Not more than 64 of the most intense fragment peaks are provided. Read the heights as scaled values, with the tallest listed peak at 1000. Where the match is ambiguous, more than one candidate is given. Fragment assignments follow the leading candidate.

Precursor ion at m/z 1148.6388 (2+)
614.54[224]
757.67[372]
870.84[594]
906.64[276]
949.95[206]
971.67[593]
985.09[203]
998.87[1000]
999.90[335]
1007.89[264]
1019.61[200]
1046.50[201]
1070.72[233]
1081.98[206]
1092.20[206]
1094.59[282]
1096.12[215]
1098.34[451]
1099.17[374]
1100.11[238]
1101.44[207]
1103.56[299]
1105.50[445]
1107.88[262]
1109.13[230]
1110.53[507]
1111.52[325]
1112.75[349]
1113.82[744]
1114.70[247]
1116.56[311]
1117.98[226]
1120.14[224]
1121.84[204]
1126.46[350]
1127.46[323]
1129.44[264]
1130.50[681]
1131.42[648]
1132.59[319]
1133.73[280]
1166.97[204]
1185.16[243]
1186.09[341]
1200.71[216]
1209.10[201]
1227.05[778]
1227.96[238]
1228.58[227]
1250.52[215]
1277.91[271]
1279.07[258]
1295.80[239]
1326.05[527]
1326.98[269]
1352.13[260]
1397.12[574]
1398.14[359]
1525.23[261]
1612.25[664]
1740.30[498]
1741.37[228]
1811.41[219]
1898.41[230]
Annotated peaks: 614.54 -> b7 | 757.67 -> y7 | 870.84 -> y8 | 949.95 -> y19++ | 971.67 -> b11 | 998.87 -> y9 | 999.90 -> y9 isotope | 1070.72 -> b12 | 1113.82 -> y10 | 1114.70 -> y10 isotope | 1166.97 -> b13-NH3 | 1227.05 -> y11 | 1227.96 -> y11 isotope | 1326.05 -> y12 | 1326.98 -> y12 isotope | 1397.12 -> y13 | 1398.14 -> y13 isotope | 1525.23 -> y14 | 1612.25 -> y15 | 1740.30 -> y17 | 1741.37 -> y17 isotope | 1811.41 -> y18 | 1898.41 -> y19
Putative peptide: [+42.0106]-ATIASAGASQAVLDKINNAGLLR (0.99)
Mods: acetylation on the N-terminus | Molecular formula: C98H170N30O33 | Monoisotopic mass: 2295.2547 Da | Precursor error: +3.7 ppm | Intensity explained: 44% | Bonds covered: 13 of 22 | Observed mass: 2295.263 Da | Residues the ladder does not order: A1-A4, N17-R23

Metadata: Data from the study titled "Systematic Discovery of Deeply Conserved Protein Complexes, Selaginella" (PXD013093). This one is from Selaginella moellendorffii. Enzyme used for proteolysis: trypsin. Acquisition was done on Orbitrap Fusion Lumos. Low-resolution MS/MS; allow 0.5 m/z on fragment masses.